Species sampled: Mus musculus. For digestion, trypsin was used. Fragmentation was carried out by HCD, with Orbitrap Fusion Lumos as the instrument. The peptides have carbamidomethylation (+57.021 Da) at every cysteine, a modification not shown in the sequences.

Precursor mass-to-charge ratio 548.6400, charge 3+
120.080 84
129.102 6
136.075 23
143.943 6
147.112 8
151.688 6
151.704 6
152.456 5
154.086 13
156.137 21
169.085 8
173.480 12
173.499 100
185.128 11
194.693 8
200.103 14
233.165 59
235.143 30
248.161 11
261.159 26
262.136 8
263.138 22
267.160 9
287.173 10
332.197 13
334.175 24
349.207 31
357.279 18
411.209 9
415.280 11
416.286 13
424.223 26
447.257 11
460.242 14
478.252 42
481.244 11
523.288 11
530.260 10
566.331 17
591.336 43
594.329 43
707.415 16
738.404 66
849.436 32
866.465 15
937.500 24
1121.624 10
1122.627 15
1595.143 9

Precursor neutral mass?
Subtract 1.00728 from the m/z and multiply the result by 3: 1642.898 Da.

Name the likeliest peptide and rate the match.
{"FIYVAIAQFIETTK": "99%"}

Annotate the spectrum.
120.08 (imm F), 129.10 (y1-H2O), 136.08 (imm Y), 147.11 (y1), 185.13 (AI internal), 200.10 (AQ internal), 233.17 (a2), 235.14 (YV-CO internal), 248.16 (y2), 261.16 (b2), 263.14 (YV internal), 334.18 (YVA internal), 349.21 (y3), 424.22 (b3), 460.24 (y4-H2O), 478.25 (y4), 523.29 (b4), 566.33 (a5), 591.34 (y5), 594.33 (b5), 707.42 (b6), 738.40 (y6), 849.44 (y7-NH3), 866.47 (y7), 937.50 (y8), 1121.62 (y10)

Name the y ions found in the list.
y1, y2, y3, y4, y5, y6, y7, y8 and y10.

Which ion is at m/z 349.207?
Identity of m/z 349.207: y3 - the last 3 residues (TTK), charge 1+.

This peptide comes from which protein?
Tyrosine-protein phosphatase non-receptor type 6 (Ptpn6, P29351), residues 507 to 520.